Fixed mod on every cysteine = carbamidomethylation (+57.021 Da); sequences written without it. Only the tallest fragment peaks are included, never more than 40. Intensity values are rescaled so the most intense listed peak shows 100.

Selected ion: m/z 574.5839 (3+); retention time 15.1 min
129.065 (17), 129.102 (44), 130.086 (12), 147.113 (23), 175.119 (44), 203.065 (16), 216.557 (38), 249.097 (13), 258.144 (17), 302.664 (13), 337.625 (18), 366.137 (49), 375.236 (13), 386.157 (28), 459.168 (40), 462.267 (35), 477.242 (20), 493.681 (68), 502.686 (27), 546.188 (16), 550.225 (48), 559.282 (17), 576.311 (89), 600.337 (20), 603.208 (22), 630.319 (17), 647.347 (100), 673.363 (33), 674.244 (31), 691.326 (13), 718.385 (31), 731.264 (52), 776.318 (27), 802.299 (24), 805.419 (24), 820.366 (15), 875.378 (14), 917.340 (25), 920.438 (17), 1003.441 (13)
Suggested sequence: (pyro)-QHHCGAGADSAANSSLR (0.99)
Modifications: cyclisation to pyroglutamate on the N-terminus | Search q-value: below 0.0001
Identified fragments:
- 129.065: int GA
- 175.119: y1+
- 203.065: int DS
- 249.097: b2+
- 337.625: b6++
- 366.137: b7++
- 375.236: y3+
- 386.157: b3+
- 459.168: b9++
- 462.267: y4+
- 493.681: b10-H2O++
- 502.686: b10++
- 546.188: b4+
- 559.282: y5-NH3+
- 576.311: y5+
- 603.208: b5+
- 630.319: y6-NH3+
- 647.347: y6+
- 674.244: b6+
- 718.385: y7+
- 731.264: b7+
- 802.299: b8+
- 805.419: y8+
- 917.340: b9+
- 920.438: y9+
Apparently also in the isolation window: RYDDPEVQK, 2+, precursor 575.28. Ions: y1+ 147.113, b4+ 550.225, y5+ 600.337, b6+ 776.318, b8+ 1003.441

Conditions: Sample: Echinococcus multilocularis. The sample: material: metacestode vesicle tissue; method: nanoLC C18, Q Exactive, data-dependent label-free. Proteins were cut into peptides with trypsin. How were the ions fragmented? By HCD.